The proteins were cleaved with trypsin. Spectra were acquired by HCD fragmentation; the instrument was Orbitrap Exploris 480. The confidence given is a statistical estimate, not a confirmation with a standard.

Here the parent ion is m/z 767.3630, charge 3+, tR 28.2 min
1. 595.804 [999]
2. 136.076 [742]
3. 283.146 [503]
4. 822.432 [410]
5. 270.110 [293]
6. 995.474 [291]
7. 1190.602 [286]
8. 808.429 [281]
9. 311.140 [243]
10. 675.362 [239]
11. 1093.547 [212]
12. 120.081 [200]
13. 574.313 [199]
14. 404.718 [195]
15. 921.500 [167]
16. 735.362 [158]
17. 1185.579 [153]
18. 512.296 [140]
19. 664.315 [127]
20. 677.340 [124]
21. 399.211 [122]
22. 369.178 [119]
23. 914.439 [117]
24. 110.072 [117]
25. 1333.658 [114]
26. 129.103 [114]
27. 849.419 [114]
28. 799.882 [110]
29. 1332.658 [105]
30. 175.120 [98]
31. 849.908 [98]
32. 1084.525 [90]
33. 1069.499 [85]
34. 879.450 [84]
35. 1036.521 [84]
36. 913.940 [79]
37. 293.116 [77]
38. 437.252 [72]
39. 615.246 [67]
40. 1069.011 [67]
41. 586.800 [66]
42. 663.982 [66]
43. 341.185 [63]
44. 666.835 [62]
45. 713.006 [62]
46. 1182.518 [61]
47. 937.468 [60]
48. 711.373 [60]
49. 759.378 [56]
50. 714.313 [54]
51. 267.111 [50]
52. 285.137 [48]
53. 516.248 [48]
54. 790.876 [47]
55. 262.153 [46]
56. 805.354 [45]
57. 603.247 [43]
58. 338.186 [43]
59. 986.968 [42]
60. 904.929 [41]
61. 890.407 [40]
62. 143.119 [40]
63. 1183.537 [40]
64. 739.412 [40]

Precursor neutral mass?
2299.067 Da, i.e. (m/z − 1.00728) × 3.

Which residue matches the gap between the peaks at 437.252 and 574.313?
The difference is 137.061, which corresponds to histidine (H), residue mass 137.059.

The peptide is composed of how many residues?
17 residues in total.

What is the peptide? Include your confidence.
{"YFYEVEHFTFEPHHVYR": "99%"}

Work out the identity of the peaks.
mz,ion
175.120,y1
338.186,y2
437.252,y3
574.313,y4
711.373,y5
808.429,y6
404.718,y6++
937.468,y7
1084.525,y8
1185.579,y9
1332.658,y10
666.835,y10++
735.362,y11++
799.882,y12++
849.419,y13++
913.940,y14++
995.474,y15++
663.982,y15+++
1069.011,y16++
713.006,y16+++
311.140,b2
603.247,b4
790.876,y12-H2O++
904.929,y14-H2O++
986.968,y15-NH3++
283.146,a2
267.111,internal-EH
285.137,internal-HF
293.116,internal-YE
110.072,imm(H)
120.081,imm(F)
136.076,imm(Y)
664.315,y15+++ M+1
914.439,y14++ M+1
1333.658,y10 M+1